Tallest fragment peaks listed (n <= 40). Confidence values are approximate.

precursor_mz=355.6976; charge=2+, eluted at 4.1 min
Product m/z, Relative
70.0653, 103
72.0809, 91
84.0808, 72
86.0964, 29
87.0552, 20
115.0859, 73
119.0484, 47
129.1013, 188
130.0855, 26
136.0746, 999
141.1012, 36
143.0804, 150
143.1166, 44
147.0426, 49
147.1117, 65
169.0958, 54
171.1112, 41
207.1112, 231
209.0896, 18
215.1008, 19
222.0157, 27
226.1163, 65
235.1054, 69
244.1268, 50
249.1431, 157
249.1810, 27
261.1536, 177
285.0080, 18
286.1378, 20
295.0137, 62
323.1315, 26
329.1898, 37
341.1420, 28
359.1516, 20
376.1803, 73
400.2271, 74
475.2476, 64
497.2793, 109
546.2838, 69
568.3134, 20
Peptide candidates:
#1 AAAPAGPR, near certain
Modifications: none; Mass error: -9.1 ppm; Bonds covered: 4 of 7; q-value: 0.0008; Organism: Nitrospira moscoviensis; Measured neutral mass: 709.381 Da; Residues the ladder does not order: G6-R8
Ion assignments: y5^2+ (249.14); b2 (143.08); y5 (497.28); P immonium (70.07); y4 (400.23); a2 (115.09); int(PAG) (226.12); y3 (329.19); y6 (568.31)

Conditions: The sample material stems from Nitrospira moscoviensis. The sample: run type: fraction series; strain: M-1; genome: NZ_CP011801.1; material: cells; medium: NOB mineral salts medium with nitrite; setting: membrane bioreactor, steady state; extract: soluble protein fraction, high pH reversed-phase fractionated; fraction: high pH fraction 1. The enzyme used for digestion was trypsin. Instrument used: Q Exactive.